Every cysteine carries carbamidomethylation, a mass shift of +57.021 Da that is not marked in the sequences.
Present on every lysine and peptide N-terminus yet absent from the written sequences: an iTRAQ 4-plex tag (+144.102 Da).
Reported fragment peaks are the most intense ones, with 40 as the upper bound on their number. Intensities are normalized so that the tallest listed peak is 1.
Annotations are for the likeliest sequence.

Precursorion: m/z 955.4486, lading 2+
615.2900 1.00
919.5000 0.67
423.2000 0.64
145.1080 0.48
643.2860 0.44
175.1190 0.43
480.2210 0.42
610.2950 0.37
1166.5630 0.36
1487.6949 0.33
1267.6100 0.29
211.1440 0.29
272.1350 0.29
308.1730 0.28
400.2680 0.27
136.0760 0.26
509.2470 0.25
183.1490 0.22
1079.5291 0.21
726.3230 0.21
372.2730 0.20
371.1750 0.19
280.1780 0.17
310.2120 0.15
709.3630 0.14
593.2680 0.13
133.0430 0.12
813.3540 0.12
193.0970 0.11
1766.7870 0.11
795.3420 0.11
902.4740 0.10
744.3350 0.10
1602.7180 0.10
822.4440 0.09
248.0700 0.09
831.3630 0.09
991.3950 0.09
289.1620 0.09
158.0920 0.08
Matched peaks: immonium C(cam) at 133.0430 | immonium Y at 136.0760 | whole tag at 145.1080 | y1-17 at 158.0920 | y1 at 175.1190 | int. PL-28 at 183.1490 | int. PL at 211.1440 | int. SC at 248.0700 | y2-17 at 272.1350 | a1 at 280.1780 | y2 at 289.1620 | b1 at 308.1730 | int. PLV at 310.2120 | int. CPL at 371.1750 | b2 at 423.2000 | b3 at 480.2210 | y4 at 509.2470 | y5-17 at 593.2680 | y5 at 610.2950 | a4 at 615.2900 | b4 at 643.2860 | y6 at 709.3630 | b5-18 at 726.3230 | b5 at 744.3350 | b6-18 at 813.3540 | y7 at 822.4440 | b6 at 831.3630 | y8-17 at 902.4740 | y8 at 919.5000 | b7 at 991.3950 | y9 at 1079.5291 | y10 at 1166.5630 | y11 at 1267.6100 | y13 at 1487.6949 | y14 at 1602.7180
Sequence: YDGYTSCPLVTGYNR, firm, 99%
Modifications: only the fixed ones | Calculated monoisotopic mass: 1908.8798 Da | Explained intensity: 92% | Backbone bonds with an ion: 13 of 14 | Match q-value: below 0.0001 | Measured neutral mass: 1908.883 Da

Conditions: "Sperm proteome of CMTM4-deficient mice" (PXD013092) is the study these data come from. The sample analysed here came from Mus musculus. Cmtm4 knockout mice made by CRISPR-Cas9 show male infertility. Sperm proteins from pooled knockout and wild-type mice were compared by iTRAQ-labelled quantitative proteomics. Conditions of this sample: material: sperm; itraq mix: Cmtm4 knockout and wild type. The digest was prepared with trypsin. Acquisition instrument: Q Exactive.